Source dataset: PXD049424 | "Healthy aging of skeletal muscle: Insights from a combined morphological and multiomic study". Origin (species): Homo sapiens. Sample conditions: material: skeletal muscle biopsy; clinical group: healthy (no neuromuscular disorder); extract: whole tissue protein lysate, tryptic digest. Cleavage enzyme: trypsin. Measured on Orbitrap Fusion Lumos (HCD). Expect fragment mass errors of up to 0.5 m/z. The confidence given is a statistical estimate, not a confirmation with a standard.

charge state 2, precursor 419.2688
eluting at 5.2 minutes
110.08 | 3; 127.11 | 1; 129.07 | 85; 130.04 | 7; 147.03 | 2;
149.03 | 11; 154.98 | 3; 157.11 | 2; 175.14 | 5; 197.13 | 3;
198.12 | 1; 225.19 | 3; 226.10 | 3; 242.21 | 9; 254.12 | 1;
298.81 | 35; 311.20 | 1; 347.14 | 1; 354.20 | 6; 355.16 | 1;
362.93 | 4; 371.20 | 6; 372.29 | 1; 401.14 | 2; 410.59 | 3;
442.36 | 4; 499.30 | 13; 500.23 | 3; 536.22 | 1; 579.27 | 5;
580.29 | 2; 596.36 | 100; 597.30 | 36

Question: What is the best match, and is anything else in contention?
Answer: LKPGAPVR, probability 0.90

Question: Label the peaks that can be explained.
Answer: 175.14 is y1 | 225.19 is b2-NH3 | 242.21 is b2 | 298.81 is y6^2 | 354.20 is y3-NH3 | 355.16 is y3-NH3 iso1 | 362.93 is y7^2 | 371.20 is y3 | 372.29 is y3 iso1 | 442.36 is y4 | 499.30 is y5 | 500.23 is y5 iso1 | 579.27 is y6-NH3 | 580.29 is y6-NH3 iso1 | 596.36 is y6 | 597.30 is y6 iso1